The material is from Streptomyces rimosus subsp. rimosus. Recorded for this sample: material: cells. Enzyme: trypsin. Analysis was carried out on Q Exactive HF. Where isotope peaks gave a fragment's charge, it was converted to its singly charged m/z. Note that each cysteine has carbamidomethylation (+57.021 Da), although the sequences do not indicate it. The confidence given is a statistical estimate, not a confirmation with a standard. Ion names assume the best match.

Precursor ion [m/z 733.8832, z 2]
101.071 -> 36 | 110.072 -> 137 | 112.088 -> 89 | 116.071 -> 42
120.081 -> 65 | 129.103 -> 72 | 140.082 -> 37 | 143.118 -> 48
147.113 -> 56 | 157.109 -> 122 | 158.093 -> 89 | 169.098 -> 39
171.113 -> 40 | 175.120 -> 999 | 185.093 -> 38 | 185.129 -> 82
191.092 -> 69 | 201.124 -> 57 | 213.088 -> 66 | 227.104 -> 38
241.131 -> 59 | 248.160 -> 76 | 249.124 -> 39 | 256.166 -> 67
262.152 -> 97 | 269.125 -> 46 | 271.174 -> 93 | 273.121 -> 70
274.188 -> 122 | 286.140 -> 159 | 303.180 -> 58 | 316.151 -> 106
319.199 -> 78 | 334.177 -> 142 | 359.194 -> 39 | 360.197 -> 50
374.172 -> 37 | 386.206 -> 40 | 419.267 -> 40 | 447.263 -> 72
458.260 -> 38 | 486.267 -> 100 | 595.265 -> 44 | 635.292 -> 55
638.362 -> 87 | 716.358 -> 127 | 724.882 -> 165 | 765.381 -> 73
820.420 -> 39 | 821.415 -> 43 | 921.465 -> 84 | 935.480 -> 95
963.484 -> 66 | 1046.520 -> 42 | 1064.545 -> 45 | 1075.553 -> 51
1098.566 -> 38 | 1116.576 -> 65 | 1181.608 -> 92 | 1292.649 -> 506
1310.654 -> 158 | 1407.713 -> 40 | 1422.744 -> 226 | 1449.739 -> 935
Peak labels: 112.088 (imm R-17), 120.081 (imm F), 157.109 (y1-18), 158.093 (y1-17), 175.120 (y1), 269.125 (b2-17), 273.121 (y2-17), 386.206 (y3-17), 486.267 (y4-18), 716.358 (b6-18), 724.882 (prec-18^2), 820.420 (y8), 821.415 (b7), 921.465 (y9), 963.484 (b9), 1046.520 (b10-18), 1064.545 (b10), 1181.608 (y11), 1292.649 (b12), 1310.654 (y12)
What it could be:
  REFITSSAATLDR (prob. 99%)
Mods: none | Formula: C62H103N19O22 | Calculated monoisotopic mass: 1465.7525 Da | Mass error: -0.4 ppm | Backbone bonds with an ion: 8 of 12 | From protein: DNA topoisomerase (ATP-hydrolyzing) (gyrB2, A0ABY3YWQ7) | Location: 689-701 | Observed mass: 1465.752 Da | Residues the ladder does not order: F3-I4, L11-D12